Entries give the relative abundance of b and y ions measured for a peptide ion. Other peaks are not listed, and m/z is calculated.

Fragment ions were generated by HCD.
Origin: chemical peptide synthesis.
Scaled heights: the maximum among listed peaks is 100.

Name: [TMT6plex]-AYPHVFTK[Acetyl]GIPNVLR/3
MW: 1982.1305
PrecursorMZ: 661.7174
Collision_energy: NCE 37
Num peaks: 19
175.119 13 y1
288.203 2 y2
301.207 6 b1
349.695 100 b4 2+
399.229 20 b5 2+
464.271 86 b2
472.763 5 b6 2+
561.323 26 b3
598.367 43 y5
608.340 3 b8 2+
636.851 10 b9 2+
698.382 32 b4
711.451 5 y6
768.473 38 y7
797.451 8 b5
938.578 17 y8
1039.626 23 y9
1186.694 24 y10
1285.763 4 y11

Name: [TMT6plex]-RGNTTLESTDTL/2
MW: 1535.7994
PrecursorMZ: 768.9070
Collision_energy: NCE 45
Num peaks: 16
132.102 44 y1
233.150 58 y2
386.271 48 b1
436.761 66 b6 2+
443.293 20 b2
501.283 100 b7 2+
544.799 15 b8 2+
557.336 16 b3
595.322 5 b9 2+
652.836 13 b10 2+
658.383 22 b4
759.431 61 b5
872.515 27 b6
1001.558 28 b7
1088.590 3 b8
1304.664 8 b10

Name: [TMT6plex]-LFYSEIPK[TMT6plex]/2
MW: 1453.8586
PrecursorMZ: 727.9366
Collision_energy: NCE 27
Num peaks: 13
343.254 43 b1
376.276 6 y1
473.328 100 y2
490.323 26 b2
586.413 17 y3
653.386 18 b3
715.455 7 y4
740.418 7 b4
802.487 16 y5
869.461 20 b5
965.551 12 y6
982.545 29 b6
1112.619 15 y7

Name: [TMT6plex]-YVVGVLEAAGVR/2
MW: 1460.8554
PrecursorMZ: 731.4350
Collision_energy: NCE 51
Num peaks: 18
175.119 62 y1
274.187 6 y2
331.209 8 y3
393.234 100 b1
402.246 8 y4
473.283 27 y5
492.302 52 b2
591.370 27 b3
602.326 3 y6
648.392 84 b4
715.410 4 y7
747.460 40 b5
814.478 2 y8
860.544 9 b6
871.500 5 y9
970.568 4 y10
989.587 4 b7
1069.636 4 y11

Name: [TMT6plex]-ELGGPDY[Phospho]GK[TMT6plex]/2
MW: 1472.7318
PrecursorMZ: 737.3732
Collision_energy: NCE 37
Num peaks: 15
359.213 100 b1
376.276 58 y1
433.297 20 y2
444.707 10 y5 2+
472.297 48 b2
529.318 37 b3
586.340 32 b4
676.327 40 y3
798.419 46 b6
888.407 22 y5
945.428 21 y6
1002.450 37 y7
1041.449 6 b7
1098.471 9 b8
1115.534 22 y8

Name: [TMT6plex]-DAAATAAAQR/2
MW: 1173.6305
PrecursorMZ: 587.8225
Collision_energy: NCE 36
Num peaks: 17
175.119 59 y1
303.178 5 y2
345.197 45 b1
416.234 19 b2
445.252 5 y4
487.271 31 b3
516.289 11 y5
558.308 36 b4
617.337 13 y6
659.356 42 b5
688.374 20 y7
730.393 57 b6
759.411 35 y8
801.430 75 b7
830.448 100 y9
872.468 48 b8
1000.526 24 b9

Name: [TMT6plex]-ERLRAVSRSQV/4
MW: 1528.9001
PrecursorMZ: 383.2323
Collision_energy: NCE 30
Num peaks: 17
118.086 21 y1
258.161 29 b2 2+
262.171 24 b4 3+
285.850 6 b5 3+
314.703 5 b3 2+
359.213 76 b1
391.239 19 y10 3+
399.917 18 b8 3+
428.928 100 b9 3+
471.614 25 b10 3+
489.278 8 y4
508.304 25 y9 2+
521.322 9 b7 2+
576.310 14 y5
642.889 9 b9 2+
675.378 6 y6
746.416 8 y7

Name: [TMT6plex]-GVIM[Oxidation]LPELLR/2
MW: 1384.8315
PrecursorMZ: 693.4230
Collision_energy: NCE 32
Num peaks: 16
175.119 100 y1
287.192 32 b1
288.203 10 y2
386.260 81 b2
401.287 79 y3
499.344 56 b3
627.382 43 y5
646.380 42 b4
740.466 29 y6
759.464 99 b5
887.502 23 y7
985.559 65 b7
1000.586 39 y8
1098.643 40 b8
1099.654 25 y9
1211.727 40 b9

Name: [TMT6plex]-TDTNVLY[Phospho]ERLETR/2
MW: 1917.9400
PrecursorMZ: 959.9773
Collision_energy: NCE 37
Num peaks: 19
175.119 40 y1
276.167 53 y2
331.218 28 b1
405.209 12 y3
446.245 100 b2
518.293 22 y4
547.292 14 b3
661.335 46 b4
674.394 8 y5
737.359 9 y11 2+
760.404 32 b5
803.437 3 y6
822.398 6 b11 2+
873.488 24 b6
1046.467 6 y7
1116.518 5 b7
1159.551 8 y8
1258.619 5 y9
1473.710 7 y11

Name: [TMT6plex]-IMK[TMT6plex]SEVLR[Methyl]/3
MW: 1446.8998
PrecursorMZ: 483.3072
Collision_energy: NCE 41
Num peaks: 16
189.135 100 y1
302.219 6 y2
343.254 24 b1
401.287 16 y3
416.280 8 b3 2+
459.796 12 b4 2+
474.295 10 b2
487.813 6 y6 2+
524.317 78 b5 2+
530.330 4 y4
553.334 20 y7 2+
573.852 19 b6 2+
617.362 9 y5
630.393 5 b7 2+
1047.627 2 b5
1105.660 3 y7

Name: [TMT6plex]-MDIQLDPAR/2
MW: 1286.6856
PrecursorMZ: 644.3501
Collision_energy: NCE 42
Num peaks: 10
175.119 47 y1
246.156 2 y2
343.209 100 y3
361.211 7 b1
476.238 39 b2
589.322 10 b3
717.380 11 b4
812.462 4 y7
830.464 2 b5
945.491 9 b6